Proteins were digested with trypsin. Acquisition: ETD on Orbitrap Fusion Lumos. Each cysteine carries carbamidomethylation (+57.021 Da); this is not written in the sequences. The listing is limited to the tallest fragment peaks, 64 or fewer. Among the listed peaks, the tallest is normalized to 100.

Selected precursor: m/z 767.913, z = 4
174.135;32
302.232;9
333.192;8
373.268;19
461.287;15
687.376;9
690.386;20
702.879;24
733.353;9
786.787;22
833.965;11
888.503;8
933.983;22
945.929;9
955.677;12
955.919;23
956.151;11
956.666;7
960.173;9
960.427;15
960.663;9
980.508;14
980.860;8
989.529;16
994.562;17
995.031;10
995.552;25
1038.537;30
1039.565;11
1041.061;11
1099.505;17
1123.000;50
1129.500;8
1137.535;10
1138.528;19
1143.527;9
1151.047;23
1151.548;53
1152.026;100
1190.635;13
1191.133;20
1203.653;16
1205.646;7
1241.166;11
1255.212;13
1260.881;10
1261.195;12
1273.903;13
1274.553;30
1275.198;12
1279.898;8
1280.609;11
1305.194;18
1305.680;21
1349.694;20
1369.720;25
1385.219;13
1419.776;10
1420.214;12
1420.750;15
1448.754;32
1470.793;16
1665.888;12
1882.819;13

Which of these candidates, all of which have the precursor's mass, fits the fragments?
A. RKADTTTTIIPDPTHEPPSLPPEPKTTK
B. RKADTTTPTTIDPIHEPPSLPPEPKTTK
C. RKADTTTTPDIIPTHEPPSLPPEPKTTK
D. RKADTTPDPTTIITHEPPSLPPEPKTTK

Pick B, RKADTTTPTTIDPIHEPPSLPPEPKTTK. Matched c and z ions: 18 for A, 23 for B, 20 for C and 18 for D.

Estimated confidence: 0.99
Annotated peaks: 174.14 -> c1; 1448.75 -> z27^2; 1038.54 -> c19^2; 702.88 -> z13^2; 933.98 -> z17^2; 690.39 -> c6; 1191.13 -> z22^2 iso1; 373.27 -> c3; 1305.19 -> c24^2; 994.56 -> z9; 989.53 -> c9; 1203.65 -> c11; 461.29 -> z4; 980.51 -> c27^3; 1190.64 -> z22^2; 1665.89 -> c15; 1241.17 -> z23^2; 1041.06 -> z19^2; 995.03 -> c18^2; 1419.78 -> c26^2; 687.38 -> z6; 302.23 -> c2; 333.19 -> z3; 888.50 -> c8